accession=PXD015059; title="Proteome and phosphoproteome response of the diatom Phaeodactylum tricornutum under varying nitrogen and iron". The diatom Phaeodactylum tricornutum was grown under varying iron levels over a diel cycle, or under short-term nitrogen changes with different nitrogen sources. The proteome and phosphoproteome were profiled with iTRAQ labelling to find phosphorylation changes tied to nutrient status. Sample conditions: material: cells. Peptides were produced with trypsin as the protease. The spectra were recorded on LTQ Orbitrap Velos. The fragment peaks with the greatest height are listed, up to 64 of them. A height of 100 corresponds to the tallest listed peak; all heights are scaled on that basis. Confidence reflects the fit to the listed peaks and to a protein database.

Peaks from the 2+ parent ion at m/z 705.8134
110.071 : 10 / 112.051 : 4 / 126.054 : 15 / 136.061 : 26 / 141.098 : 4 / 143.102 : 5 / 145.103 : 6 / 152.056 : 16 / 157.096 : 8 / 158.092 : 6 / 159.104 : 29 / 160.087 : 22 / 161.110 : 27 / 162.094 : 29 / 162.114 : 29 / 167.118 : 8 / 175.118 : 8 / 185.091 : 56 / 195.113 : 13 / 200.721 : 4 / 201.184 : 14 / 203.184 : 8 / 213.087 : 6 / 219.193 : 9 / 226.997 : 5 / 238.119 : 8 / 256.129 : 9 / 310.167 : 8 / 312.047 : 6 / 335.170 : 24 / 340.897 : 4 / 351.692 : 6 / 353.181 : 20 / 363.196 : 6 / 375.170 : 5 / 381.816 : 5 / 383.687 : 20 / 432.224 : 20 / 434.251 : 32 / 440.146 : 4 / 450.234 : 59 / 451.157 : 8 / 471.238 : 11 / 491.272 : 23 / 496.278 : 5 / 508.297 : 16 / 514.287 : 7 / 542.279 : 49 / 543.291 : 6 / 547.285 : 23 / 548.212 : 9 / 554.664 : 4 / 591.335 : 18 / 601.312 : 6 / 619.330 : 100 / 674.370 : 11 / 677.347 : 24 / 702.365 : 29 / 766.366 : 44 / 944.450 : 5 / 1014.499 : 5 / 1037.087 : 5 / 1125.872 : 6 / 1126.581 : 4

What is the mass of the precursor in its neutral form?
1409.612 Da, which is the difference m/z − 1.00728 multiplied by 2.

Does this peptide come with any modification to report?
Yes, it bears an iTRAQ 8-plex tag on the N-terminus, oxidation on M4 and phosphorylation on S9.

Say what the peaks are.
451.16 y(4), 548.21 y(5) +P, 434.25 b(1) +[+304.2054]-E, 491.27 b(2) +G, 619.33 b(3) +Q, 766.37 b(4) +M[+15.9949], 185.09 y(2)-98, 256.13 y(3)-98, 353.18 y(4)-98, 450.23 y(5)-98, 547.29 y(6)-98, 601.31 b(3)-18, 702.37 b(4)-64, 591.34 a(3)

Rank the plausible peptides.
[+304.2054]-EGQM[+15.9949]PPPAS[+79.9663]P [99%]

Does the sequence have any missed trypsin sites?
None were missed.